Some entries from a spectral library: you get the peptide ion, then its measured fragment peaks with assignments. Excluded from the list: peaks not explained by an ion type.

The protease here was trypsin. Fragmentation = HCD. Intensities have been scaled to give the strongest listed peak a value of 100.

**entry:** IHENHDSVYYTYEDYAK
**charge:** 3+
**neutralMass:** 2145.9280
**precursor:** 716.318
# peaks
(110.072; 14) [Imm-H];(129.103; 14) [y1-H2O];(130.087; 6) [y1-NH3];(136.076; 100) [Imm-Y];(147.113; 15) [y1];(218.150; 12) [y2];(223.156; 7) [a2];(237.124; 13) [int. YT-CO];(247.108; 3) [int. YT-H2O];(251.151; 20) [b2];
(265.119; 12) [int. YT];(293.114; 4) [int. YE];(299.140; 13) [int. YY-CO];(316.151; 4) [b5 2+];(327.134; 4) [int. YY];(373.665; 24) [b6 2+];(380.193; 2) [b3];(381.153; 2) [int. HEN];(381.214; 18) [y3];(390.130; 4) [int. YED-H2O];
(408.142; 17) [int. YED];(408.176; 39) [b7-H2O 2+];(417.181; 54) [b7 2+];(457.710; 14) [b8-H2O 2+];(466.716; 10) [b8 2+];(496.180; 5) [int. ENHD];(496.242; 19) [y4];(509.188; 7) [int. TYED];(548.249; 6) [b9 2+];(607.277; 2) [y5-H2O];
(625.285; 19) [y5];(631.297; 6) [b5];(746.323; 10) [b6];(788.349; 33) [y6];(815.343; 12) [b7-H2O];(833.355; 14) [b7];(871.384; 4) [y7-H2O];(889.396; 53) [y7];(904.429; 5) [a8];(914.414; 16) [b8-H2O];
(932.424; 23) [b8];(1034.450; 4) [y8-H2O];(1052.459; 32) [y8];(1095.488; 14) [b9];(1215.525; 25) [y9]
$$$$
P(correct): 99%

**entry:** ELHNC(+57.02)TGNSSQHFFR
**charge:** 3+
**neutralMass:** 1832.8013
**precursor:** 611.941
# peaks
(101.072; 9) [Imm-Q];(110.072; 100) [Imm-H];(120.081; 6) [Imm-F];(158.093; 6) [y1-NH3];(175.119; 35) [y1];(215.140; 15) [a2];(251.151; 2) [int. LH];(252.109; 13) [int. HN];(275.081; 7) [int. NC(+57.02)];(285.136; 6) [int. HF];
(305.161; 2) [y2-NH3];(322.188; 23) [y2];(359.179; 6) [y5-NH3 2+];(362.182; 15) [b3-H2O];(380.193; 15) [b3];(454.723; 4) [y7 2+];(469.256; 45) [y3];(476.226; 11) [b4-H2O];(494.237; 5) [b4];(531.234; 12) [y13 3+];
(589.287; 6) [y4-NH3];(605.939; 4) [precursor-H2O 3+];(606.316; 52) [y4];(636.258; 6) [b5-H2O];(654.267; 2) [b5];(717.347; 8) [y5-NH3];(719.303; 7) [y12-NH3 2+];(727.813; 3) [y12 2+];(734.375; 21) [y5];(737.303; 2) [b6-H2O];
(794.326; 3) [b7-H2O];(796.348; 6) [y13 2+];(796.848; 7) [y13 2+ iso1];(804.382; 2) [y6-NH3];(812.336; 5) [b7];(821.406; 20) [y6];(908.444; 19) [y7];(926.378; 3) [b8];(1022.481; 6) [y8];(1079.504; 14) [y9];
(1163.523; 4) [y10-NH3];(1180.555; 9) [y10]
$$$$
P(correct): 99%